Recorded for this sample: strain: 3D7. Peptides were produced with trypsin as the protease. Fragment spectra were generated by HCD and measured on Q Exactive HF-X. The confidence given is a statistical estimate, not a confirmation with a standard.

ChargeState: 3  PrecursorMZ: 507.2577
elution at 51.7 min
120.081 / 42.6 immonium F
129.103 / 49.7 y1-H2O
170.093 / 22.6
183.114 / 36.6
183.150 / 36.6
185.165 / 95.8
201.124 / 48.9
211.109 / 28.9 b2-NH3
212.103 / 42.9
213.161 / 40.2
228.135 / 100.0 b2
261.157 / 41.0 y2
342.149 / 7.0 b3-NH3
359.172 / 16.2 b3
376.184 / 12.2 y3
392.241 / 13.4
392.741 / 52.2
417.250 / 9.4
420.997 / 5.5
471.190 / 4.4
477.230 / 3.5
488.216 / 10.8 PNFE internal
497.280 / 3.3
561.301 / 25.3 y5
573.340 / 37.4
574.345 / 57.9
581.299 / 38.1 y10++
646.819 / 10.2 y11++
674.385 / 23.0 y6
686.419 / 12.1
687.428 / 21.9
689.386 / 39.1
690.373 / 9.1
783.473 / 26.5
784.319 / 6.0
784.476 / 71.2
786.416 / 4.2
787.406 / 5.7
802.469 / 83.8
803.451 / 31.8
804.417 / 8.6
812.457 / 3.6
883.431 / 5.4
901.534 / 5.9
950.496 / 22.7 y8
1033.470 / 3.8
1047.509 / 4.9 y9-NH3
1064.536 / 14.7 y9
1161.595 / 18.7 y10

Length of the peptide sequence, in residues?
Length: 13 residues.

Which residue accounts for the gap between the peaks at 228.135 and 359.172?
That is a gap of 131.037, so it matches methionine (M) (residue mass 131.040).

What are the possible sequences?
LNMPNFELGKDNK
Probability correct: 0.99

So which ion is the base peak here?
mz=228.135; ion=b2; description=the first 2 residues (LN), charge 1+

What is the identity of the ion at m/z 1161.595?
Assignment for m/z 1161.595: y10, i.e. the last 10 residues (PNFELGKDNK), charge 1+.

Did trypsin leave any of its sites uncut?
Yes, 1; the enzyme did not cut after K10.